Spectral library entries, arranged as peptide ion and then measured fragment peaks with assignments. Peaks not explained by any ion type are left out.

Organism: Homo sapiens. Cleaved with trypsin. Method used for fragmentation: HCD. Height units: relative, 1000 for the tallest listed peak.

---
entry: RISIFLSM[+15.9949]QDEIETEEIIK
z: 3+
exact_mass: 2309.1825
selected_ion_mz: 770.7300
x: [1346.671, 1329.639, 1218.604, 1103.580, 974.537, 964.529, 861.453, 843.444, 817.495, 799.478, 732.409, 730.459, 702.465, 631.364, 617.375, 502.320, 489.182, 478.159, 470.308, 442.312, 400.243, 373.280, 260.197, 235.074, 147.112, 130.086, 129.102, 120.081]
rel: [98, 93, 337, 227, 449, 224, 749, 140, 428, 253, 350, 1000, 240, 156, 702, 135, 91, 140, 406, 91, 128, 98, 180, 103, 305, 173, 480, 261]
label: ["y11", "y11-NH3", "y10", "y9", "y8", "b8", "y7", "y7-H2O", "b7", "b7-H2O", "y6", "b6", "a6", "y5", "b5", "y4", "int ETEE", "int SM[+15.9949]QD", "b4", "a4", "b7-H2O^2+", "y3", "y2", "int SM[+15.9949]", "y1", "y1-NH3", "y1-H2O", "Imm-F"]
Posterior probability: 0.99

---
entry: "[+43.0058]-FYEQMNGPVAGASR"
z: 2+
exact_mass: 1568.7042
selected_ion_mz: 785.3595
x: [1087.532, 1070.509, 959.473, 828.432, 714.389, 657.370, 483.187, 461.247, 421.171, 390.209, 354.144, 293.113, 262.150, 258.109, 191.082, 175.119, 171.113, 163.087, 136.076, 120.081, 102.055, 101.072]
rel: [348, 173, 742, 1000, 802, 389, 232, 447, 282, 453, 436, 288, 194, 175, 420, 155, 222, 268, 859, 626, 196, 145]
label: ["y11", "y11-NH3", "y10", "y9", "y8", "y7", "b3", "y5", "int YEQ", "y4", "b2", "int YE", "y2", "int EQ", "b1", "y1", "int VA", "a1", "Imm-Y", "Imm-F", "Imm-E", "Imm-Q"]
Posterior probability: 0.99

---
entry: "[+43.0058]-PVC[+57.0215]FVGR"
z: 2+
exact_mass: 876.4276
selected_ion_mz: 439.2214
x: [737.377, 638.308, 621.281, 478.277, 461.251, 407.175, 400.164, 331.209, 314.183, 308.107, 280.112, 260.107, 240.135, 232.141, 215.114, 212.140, 175.119, 158.093, 141.066, 133.043, 120.081, 113.071, 112.087]
rel: [375, 1000, 67, 326, 22, 76, 19, 146, 54, 142, 124, 28, 116, 113, 51, 81, 141, 52, 567, 34, 40, 374, 21]
label: ["y6", "y5", "y5-NH3", "y4", "y4-NH3", "int VC[+57.0215]F", "b3", "y3", "y3-NH3", "int C[+57.0215]F", "int C[+57.0215]F-CO", "int VC[+57.0215]", "b2", "y2", "y2-NH3", "a2", "y1", "y1-NH3", "b1", "Imm-C(cam)", "Imm-F", "a1", "Imm-R-NH3"]
Posterior probability: 0.99